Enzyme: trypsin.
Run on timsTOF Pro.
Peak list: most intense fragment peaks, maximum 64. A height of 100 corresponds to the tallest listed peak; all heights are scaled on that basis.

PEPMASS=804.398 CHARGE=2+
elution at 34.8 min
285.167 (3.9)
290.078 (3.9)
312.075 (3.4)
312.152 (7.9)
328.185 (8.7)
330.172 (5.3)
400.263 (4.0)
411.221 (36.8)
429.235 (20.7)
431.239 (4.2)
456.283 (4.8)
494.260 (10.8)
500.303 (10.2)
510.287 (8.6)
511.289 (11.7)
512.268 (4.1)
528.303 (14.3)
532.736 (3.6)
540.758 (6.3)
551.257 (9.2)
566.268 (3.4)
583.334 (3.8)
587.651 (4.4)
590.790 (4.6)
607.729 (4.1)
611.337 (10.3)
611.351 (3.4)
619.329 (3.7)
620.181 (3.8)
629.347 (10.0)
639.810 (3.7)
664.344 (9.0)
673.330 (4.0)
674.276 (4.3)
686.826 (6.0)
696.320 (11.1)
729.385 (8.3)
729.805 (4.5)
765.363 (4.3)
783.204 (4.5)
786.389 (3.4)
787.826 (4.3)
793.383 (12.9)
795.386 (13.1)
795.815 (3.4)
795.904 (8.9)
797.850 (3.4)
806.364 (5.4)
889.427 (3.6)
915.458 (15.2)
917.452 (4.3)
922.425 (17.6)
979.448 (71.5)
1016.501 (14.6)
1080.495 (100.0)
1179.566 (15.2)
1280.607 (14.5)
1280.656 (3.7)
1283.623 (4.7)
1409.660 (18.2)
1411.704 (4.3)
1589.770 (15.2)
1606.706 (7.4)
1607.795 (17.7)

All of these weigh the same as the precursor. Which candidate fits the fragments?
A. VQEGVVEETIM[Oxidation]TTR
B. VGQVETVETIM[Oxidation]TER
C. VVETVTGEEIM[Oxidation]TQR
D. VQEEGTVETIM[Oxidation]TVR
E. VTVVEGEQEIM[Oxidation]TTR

C, peptide VVETVTGEEIM[Oxidation]TQR. Matching b and y ions: 0 for A, 0 for B, 14 for C, 0 for D and 3 for E.

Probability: 99%
Matched peaks: 285.167 [y2-H2O], 328.185 [b3], 411.221 [b4-H2O], 429.235 [b4], 500.303 [a5], 510.287 [b5-H2O], 528.303 [b5], 540.758 [y9^2], 551.257 [y4], 611.337 [b6-H2O], 629.347 [b6], 664.344 [y5], 696.320 [y12-H2O^2], 729.385 [y6-CH4SO], 793.383 [y6], 795.386 [p-H2O^2], 922.425 [y7], 979.448 [y8], 1016.501 [y9-CH4SO], 1080.495 [y9], 1179.566 [y10], 1280.607 [y11], 1409.660 [y12], 1607.795 [p]